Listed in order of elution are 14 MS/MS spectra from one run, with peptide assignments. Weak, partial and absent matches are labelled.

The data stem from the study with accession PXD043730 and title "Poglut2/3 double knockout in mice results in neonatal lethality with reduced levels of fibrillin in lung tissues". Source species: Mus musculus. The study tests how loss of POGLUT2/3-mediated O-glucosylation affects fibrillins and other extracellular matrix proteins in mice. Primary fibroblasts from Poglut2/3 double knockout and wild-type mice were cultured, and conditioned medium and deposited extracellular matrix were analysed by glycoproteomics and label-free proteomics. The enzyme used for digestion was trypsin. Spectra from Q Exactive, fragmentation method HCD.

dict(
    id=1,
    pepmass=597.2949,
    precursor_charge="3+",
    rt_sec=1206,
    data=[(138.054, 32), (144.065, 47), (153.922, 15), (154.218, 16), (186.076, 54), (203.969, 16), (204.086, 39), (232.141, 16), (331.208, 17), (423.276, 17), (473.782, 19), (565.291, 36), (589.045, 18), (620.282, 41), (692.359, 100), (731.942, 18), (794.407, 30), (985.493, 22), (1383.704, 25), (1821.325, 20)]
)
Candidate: no peptide assigned
Neutral mass: 1788.863 Da

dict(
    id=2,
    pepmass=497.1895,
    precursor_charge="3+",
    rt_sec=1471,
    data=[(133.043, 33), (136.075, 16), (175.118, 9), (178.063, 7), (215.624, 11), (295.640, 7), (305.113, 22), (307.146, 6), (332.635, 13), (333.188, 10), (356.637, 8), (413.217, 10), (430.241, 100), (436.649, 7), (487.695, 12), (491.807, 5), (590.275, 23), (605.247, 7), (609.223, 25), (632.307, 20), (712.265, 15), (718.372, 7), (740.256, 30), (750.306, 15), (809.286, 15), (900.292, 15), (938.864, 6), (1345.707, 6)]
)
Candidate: C[Pyro-carbamidomethyl]HRDGMC[Carbamidomethyl]C[Carbamidomethyl]PGTR - leaning, 70% / anything else - doubtful, 30%
Neutral mass: 1488.547 Da
Marked peaks:
mz,ion
175.118,y1+
333.188,y3+
430.241,y4+
215.624,y4++
590.275,y5+
295.640,y5++
750.306,y6+
605.247,y10++
609.223,b5+
305.113,b5++
740.256,b6+
900.292,b7+
413.217,y4-NH3+
712.265,a6+
133.043,imm(C(cam))

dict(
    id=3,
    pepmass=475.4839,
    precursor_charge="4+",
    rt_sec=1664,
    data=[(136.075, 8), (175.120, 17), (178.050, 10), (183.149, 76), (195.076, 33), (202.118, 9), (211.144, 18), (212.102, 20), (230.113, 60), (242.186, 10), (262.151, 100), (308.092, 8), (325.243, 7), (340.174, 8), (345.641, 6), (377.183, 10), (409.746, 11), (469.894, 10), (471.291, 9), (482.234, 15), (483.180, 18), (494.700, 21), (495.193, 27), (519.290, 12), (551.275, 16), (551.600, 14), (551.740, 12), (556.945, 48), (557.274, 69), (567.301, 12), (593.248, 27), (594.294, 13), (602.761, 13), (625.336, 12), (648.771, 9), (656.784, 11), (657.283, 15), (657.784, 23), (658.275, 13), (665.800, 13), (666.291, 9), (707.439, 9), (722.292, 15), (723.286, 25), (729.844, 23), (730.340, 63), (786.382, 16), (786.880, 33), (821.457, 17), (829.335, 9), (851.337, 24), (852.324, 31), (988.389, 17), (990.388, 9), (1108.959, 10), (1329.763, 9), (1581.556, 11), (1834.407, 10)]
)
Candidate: TQPLKQTIHEEGC[Carbamidomethyl]N[Deamidated]SR - tentative, 40% / TQPLKQTIHEEGC[Carbamidomethyl]NSR via the M+1 peak - doubtful, 10% / TQPLKQ[Deamidated]TIHEEGC[Carbamidomethyl]NSR - doubtful, 5% / anything else - tentative, 45%
Neutral mass: 1897.906 Da
Marked peaks (top candidate):
mz,ion
175.120,y1+
262.151,y2+
377.183,y3+
723.286,y6+
852.324,y7+
495.193,y8++
551.740,y9++
666.291,y11++
730.340,y12++
786.880,y13++
557.274,y14+++
230.113,b2+
593.248,y10-H2O++
657.283,y11-H2O++
657.784,y11-NH3++
212.102,b2-H2O+
202.118,a2+
183.149,internal-PL-CO
211.144,internal-PL
242.186,internal-LK

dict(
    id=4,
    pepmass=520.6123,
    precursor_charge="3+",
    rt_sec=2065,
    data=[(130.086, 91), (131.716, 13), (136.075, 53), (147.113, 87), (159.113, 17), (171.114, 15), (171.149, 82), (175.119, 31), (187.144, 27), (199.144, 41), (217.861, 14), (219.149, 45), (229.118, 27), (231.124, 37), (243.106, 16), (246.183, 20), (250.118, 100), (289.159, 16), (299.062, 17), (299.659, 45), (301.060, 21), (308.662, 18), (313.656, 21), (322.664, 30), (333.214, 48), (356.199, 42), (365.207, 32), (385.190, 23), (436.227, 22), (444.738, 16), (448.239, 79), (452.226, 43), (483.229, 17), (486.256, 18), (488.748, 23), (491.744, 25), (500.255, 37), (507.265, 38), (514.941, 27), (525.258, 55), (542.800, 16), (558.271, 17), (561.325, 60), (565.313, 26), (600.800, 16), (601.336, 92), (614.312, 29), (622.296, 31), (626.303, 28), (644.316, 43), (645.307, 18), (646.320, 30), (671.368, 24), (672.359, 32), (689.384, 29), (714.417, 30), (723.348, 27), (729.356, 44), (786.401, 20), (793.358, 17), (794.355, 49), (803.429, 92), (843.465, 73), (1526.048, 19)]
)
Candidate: [Carbamidomethyl]-GYKHTLNQIDSVK - doubtful, 35% / GYK[Carbamidomethyl]HTLNQIDSVK - doubtful, 25% / GYKH[Carbamidomethyl]TLNQIDSVK - doubtful, 15% / anything else - doubtful, 25%
Neutral mass: 1558.815 Da
Marked peaks (top candidate):
mz,ion
147.113,y1+
246.183,y2+
333.214,y3+
448.239,y4+
561.325,y5+
689.384,y6+
803.429,y7+
644.316,b5+
322.664,b5++
436.227,b7++
500.255,b8++
614.312,b10++
130.086,y1-NH3+
671.368,y6-H2O+
672.359,y6-NH3+
786.401,y7-NH3+
525.258,b4-H2O+
626.303,b5-H2O+
313.656,b5-H2O++
491.744,b8-NH3++
250.118,a2+
514.941,precursor-NH3+++
229.118,internal-ID
136.075,imm(Y)

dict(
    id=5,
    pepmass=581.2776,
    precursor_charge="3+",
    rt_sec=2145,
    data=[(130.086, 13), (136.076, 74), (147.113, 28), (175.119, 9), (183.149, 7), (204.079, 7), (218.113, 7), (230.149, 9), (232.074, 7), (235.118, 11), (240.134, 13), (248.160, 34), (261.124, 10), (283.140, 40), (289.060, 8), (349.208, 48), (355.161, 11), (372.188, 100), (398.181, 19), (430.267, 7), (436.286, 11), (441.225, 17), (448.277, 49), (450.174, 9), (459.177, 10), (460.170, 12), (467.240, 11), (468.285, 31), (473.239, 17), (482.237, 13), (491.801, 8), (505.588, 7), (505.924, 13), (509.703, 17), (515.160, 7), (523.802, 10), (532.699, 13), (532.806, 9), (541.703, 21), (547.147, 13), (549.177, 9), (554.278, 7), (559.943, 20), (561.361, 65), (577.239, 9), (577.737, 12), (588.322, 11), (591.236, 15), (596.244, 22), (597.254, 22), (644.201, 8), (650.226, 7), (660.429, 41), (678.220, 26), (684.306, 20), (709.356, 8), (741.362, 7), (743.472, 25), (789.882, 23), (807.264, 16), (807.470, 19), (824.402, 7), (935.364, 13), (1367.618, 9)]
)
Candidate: YPHC[Trioxidation]EEKM[Oxidation]VIVTTK - fairly confident, 90%
PTMs: trioxidation on C4 and oxidation on M8
Protein's organism: Mus musculus
Neutral mass: 1740.811 Da
Residues whose order the peaks leave open: none
Marked peaks:
mz,ion
147.113,y1+
248.160,y2+
349.208,y3+
448.277,y4+
561.361,y5+
660.429,y6+
807.470,y7+
468.285,y8++
532.806,y9++
741.362,y12++
789.882,y13++
261.124,b2+
398.181,b3+
549.177,b4+
678.220,b5+
807.264,b6+
935.364,b7+
541.703,b8++
591.236,b9++
130.086,y1-NH3+
230.149,y2-H2O+
430.267,y4-H2O+
743.472,y7-CH4SO+
436.286,y8-CH4SO++
523.802,y9-H2O++
588.322,y10-H2O++
709.356,y12-CH4SO++
459.177,b7-H2O++
532.699,b8-H2O++
650.226,a5+
559.943,precursor-CH4SO+++
235.118,internal-PH
289.060,internal-HC[Trioxidation]
515.160,internal-PHC[Trioxidation]E
547.147,internal-HC[Trioxidation]EE
644.201,internal-PHC[Trioxidation]EE
136.076,imm(Y)

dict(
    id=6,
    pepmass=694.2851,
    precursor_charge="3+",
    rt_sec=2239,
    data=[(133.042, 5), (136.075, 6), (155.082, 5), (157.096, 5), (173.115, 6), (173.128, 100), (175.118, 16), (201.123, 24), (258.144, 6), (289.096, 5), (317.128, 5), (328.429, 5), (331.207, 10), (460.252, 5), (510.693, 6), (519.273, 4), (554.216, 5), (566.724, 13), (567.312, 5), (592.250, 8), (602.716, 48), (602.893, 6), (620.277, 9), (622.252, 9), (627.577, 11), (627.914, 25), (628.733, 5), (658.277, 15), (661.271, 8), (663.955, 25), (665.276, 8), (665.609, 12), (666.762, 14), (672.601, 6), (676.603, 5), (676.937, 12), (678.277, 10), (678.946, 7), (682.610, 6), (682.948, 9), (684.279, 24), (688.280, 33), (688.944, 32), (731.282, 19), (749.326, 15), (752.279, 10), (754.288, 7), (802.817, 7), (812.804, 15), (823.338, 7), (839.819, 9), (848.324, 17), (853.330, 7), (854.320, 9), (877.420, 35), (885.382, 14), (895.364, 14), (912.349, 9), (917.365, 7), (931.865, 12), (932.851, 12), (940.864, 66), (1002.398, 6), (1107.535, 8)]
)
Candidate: SLGQAYPC[Carbamidomethyl]SSDKEC[Carbamidomethyl]EVGR + a calcium ion in place of two protons (+37.947 Da) (site open) - fairly confident, 90%
Protein's organism: Mus musculus
Neutral mass: 2079.833 Da
Marked peaks:
mz,ion
175.118,y1+
331.207,y3+
460.252,y4+
620.277,y5+
749.326,y6+
877.420,y7+
812.804,y13++
848.324,y14++
912.349,y15++
940.864,y16++
627.577,y16+++
665.276,y17+++
201.123,b2+
258.144,b3+
666.762,b12++
731.282,b13++
839.819,y14-NH3++
931.865,y16-H2O++
173.128,a2+
688.280,precursor-H2O+++
157.096,internal-VG
133.042,imm(C(cam))
136.075,imm(Y)
665.609,y17+++ isotope

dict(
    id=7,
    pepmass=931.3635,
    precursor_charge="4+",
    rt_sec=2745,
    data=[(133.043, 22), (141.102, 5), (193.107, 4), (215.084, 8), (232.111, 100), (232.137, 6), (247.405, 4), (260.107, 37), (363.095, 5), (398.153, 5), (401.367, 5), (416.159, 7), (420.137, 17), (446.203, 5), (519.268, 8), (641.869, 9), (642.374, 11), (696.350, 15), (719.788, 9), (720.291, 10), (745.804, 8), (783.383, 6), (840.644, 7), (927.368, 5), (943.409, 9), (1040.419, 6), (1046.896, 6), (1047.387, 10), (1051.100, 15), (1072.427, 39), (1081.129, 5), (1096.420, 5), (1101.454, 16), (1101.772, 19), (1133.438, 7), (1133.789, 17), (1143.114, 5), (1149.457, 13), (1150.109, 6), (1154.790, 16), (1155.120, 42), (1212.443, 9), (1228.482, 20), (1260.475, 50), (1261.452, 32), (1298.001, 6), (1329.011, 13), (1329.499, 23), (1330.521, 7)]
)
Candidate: C[Carbamidomethyl]VC[Carbamidomethyl]SPGYQLHPSQDYC[Carbamidomethyl]TDDNEC[Carbamidomethyl]M[Oxidation]RNPC[Carbamidomethyl]EGR via the M+1 peak - leaning, 65% / C[Carbamidomethyl]VC[Carbamidomethyl]SPGYQLHPSQDYC[Carbamidomethyl]TDDNEC[Carbamidomethyl]MRNP[Oxidation]C[Carbamidomethyl]EGR via the M+1 peak - doubtful, 15% / anything else - doubtful, 20%
Neutral mass: 3721.425 Da (M+1 peak)
Marked peaks (top candidate):
mz,ion
232.137,y2+
719.788,y11++
1046.896,y16++
1260.475,y20++
840.644,y20+++
1329.011,y21++
1072.427,y26+++
1101.454,y27+++
1154.790,y28+++
260.107,b2+
420.137,b3+
1228.482,y20-CH4SO++
1133.438,b19-H2O++
133.043,a1+
232.111,a2+
446.203,internal-PGYQ
696.350,internal-PGYQLH
720.291,y11++ isotope
1155.120,y28+++ isotope

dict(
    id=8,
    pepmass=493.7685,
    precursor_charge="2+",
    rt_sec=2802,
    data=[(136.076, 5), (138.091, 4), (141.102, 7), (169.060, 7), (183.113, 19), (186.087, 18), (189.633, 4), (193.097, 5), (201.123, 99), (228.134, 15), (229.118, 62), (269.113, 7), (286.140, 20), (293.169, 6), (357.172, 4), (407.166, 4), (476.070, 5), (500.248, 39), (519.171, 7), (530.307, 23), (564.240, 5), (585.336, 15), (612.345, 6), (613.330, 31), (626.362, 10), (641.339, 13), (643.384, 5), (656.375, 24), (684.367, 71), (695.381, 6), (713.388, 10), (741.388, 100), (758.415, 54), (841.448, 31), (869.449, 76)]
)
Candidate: DLDRIAGQV - confident, 99%
PTMs: none
Protein's organism: Mus musculus
Neutral mass: 985.522 Da
Residues whose order the peaks leave open: D1-L2
Marked peaks:
mz,ion
643.384,y6+
758.415,y7+
229.118,b2+
500.248,b4+
613.330,b5+
684.367,b6+
741.388,b7+
869.449,b8+
228.134,y2-H2O+
286.140,y3-NH3+
626.362,y6-NH3+
201.123,a2+
585.336,a5+
656.375,a6+
841.448,a8+
186.087,internal-GQ

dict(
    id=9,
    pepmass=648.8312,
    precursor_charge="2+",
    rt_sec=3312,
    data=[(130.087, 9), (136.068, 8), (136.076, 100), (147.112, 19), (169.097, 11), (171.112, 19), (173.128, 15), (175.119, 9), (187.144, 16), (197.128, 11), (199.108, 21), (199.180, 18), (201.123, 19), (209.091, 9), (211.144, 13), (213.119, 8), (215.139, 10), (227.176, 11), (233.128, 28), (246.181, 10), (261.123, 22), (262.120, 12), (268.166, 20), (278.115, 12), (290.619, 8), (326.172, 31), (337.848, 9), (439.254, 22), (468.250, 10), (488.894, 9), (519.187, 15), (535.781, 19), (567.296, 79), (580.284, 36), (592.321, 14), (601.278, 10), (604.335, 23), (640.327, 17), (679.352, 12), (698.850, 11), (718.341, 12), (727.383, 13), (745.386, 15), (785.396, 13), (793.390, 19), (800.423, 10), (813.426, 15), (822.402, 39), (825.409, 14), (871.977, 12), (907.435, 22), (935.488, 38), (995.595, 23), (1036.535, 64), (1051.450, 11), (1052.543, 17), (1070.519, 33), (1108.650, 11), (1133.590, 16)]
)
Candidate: YPTLW[Dioxidation]TEQVK - fairly confident, 90%
PTMs: dioxidation on W5
Protein's organism: Mus musculus
Neutral mass: 1295.648 Da
Residues whose order the peaks leave open: T6-Q8
Marked peaks:
mz,ion
147.112,y1+
246.181,y2+
604.335,y5+
822.402,y6+
935.488,y7+
468.250,y7++
1036.535,y8+
1133.590,y9+
567.296,y9++
261.123,b2+
130.087,y1-NH3+
233.128,a2+
640.327,precursor-NH3++
171.112,internal-PT-CO
187.144,internal-TL-CO
197.128,internal-TL-H2O
199.108,internal-PT
215.139,internal-TL
136.076,imm(Y)

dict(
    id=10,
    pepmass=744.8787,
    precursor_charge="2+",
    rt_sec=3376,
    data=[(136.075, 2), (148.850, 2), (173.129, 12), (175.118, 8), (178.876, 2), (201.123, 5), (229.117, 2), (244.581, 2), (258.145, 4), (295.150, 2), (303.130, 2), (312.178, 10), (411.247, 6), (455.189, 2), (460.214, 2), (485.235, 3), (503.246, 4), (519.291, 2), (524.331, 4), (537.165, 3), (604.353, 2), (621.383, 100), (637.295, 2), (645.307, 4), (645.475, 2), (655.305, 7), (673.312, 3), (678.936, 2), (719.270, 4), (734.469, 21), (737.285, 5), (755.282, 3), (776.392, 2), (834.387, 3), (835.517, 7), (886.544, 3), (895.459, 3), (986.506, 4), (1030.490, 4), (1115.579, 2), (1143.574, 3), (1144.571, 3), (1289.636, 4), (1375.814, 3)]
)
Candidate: SLGSGTC[Trioxidation]TLPLVHR - fairly confident, 90%
PTMs: trioxidation on C7
Protein's organism: Mus musculus
Neutral mass: 1487.743 Da
Residues whose order the peaks leave open: S1-L2, G5-T6
Marked peaks:
mz,ion
175.118,y1+
312.178,y2+
411.247,y3+
524.331,y4+
621.383,y5+
734.469,y6+
835.517,y7+
986.506,y8+
1144.571,y10+
201.123,b2+
258.145,b3+
503.246,b6+
755.282,b8+
295.150,y2-NH3+
604.353,y5-NH3+
485.235,b6-H2O+
737.285,b8-H2O+
173.129,a2+
303.130,internal-GSGT

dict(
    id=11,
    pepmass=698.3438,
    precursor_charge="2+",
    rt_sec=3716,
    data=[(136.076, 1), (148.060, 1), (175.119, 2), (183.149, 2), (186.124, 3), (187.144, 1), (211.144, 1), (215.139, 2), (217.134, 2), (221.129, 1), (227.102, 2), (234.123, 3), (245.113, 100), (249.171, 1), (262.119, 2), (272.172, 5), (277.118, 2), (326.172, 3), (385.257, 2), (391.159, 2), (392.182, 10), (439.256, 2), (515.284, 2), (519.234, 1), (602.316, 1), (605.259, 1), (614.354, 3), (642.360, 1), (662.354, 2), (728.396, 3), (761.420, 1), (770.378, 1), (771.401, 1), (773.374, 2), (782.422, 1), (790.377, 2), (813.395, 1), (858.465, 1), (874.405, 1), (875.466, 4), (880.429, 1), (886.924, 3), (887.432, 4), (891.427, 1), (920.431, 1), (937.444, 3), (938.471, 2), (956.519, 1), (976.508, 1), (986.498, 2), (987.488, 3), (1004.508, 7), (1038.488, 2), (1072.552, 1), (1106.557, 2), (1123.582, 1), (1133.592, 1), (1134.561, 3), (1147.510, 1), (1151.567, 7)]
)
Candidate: LTGKDVNFEFPE - confident, 99%
PTMs: none
Protein's organism: Mus musculus
Neutral mass: 1394.673 Da
Residues whose order the peaks leave open: L1-T2, G3-D5
Marked peaks:
mz,ion
148.060,y1+
245.113,y2+
392.182,y3+
215.139,b2+
515.284,b5+
614.354,b6+
728.396,b7+
875.466,b8+
1004.508,b9+
1151.567,b10+
227.102,y2-H2O+
986.498,b9-H2O+
987.488,b9-NH3+
1134.561,b10-NH3+
187.144,a2+
976.508,a9+
1123.582,a10+
186.124,internal-GK
234.123,internal-NF-CO
262.119,internal-NF
277.118,internal-FE
391.159,internal-NFE

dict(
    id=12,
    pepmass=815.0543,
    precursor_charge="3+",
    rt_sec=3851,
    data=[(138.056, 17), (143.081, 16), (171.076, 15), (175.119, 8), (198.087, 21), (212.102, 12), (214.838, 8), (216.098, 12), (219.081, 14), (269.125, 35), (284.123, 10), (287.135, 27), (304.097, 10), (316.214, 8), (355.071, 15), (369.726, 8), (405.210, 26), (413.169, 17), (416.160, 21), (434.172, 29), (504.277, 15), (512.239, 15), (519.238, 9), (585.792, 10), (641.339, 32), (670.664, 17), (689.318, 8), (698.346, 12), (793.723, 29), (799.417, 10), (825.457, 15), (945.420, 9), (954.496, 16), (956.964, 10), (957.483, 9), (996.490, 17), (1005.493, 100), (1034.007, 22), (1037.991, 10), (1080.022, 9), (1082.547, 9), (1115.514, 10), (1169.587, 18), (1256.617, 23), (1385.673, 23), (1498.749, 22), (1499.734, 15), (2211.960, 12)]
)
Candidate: [Carbamidomethyl]-GTAM[Oxidation]PGEEVLESSQEALHVTER - leaning, 70% / anything else - doubtful, 30%
Neutral mass: 2442.141 Da
Marked peaks:
mz,ion
175.119,y1+
405.210,y3+
504.277,y4+
641.339,y5+
825.457,y7+
954.496,y8+
1082.547,y9+
1169.587,y10+
1256.617,y11+
1385.673,y12+
1498.749,y13+
799.417,y14++
956.964,y17++
1005.493,y18++
216.098,b2+
287.135,b3+
434.172,b4+
996.490,y18-H2O++
198.087,b2-H2O+
269.125,b3-H2O+
416.160,b4-H2O+
793.723,precursor-CH4SO+++
219.081,internal-AM[Oxidation]
284.123,internal-PGE
413.169,internal-PGEE

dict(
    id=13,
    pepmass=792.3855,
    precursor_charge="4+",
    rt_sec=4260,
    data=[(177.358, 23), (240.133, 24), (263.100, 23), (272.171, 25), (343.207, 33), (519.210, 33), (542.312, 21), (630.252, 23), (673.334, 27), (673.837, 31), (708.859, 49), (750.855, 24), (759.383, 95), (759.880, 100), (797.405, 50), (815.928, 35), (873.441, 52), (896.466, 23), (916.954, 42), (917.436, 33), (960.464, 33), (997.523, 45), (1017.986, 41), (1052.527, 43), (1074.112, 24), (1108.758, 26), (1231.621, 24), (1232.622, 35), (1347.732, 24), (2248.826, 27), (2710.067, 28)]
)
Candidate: QKTGLDSPTGFDSSDITANSFTVHW[Dioxidation]VAPR - fairly confident, 85% / anything else - doubtful, 15%
PTMs: dioxidation on W25
Protein's organism: Mus musculus
Neutral mass: 3165.513 Da
Residues whose order the peaks leave open: Q1-F11, S20-F21, H24-V26, P28-R29
Marked peaks:
mz,ion
272.171,y2+
343.207,y3+
797.405,y6+
896.466,y7+
997.523,y8+
1231.621,y10+
673.334,y11++
708.859,y12++
759.383,y13++
815.928,y14++
873.441,y15++
916.954,y16++
960.464,y17++
1017.986,y18++
750.855,y13-NH3++
240.133,b2-NH3+
673.837,y11++ isotope
759.880,y13++ isotope
1232.622,y10+ isotope

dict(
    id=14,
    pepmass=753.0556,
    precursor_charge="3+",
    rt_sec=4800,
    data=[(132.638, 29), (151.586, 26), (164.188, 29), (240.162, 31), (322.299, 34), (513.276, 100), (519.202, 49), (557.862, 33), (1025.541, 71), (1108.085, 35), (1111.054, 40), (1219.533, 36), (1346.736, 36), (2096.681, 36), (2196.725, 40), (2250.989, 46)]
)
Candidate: not identified
Neutral mass: 2256.145 Da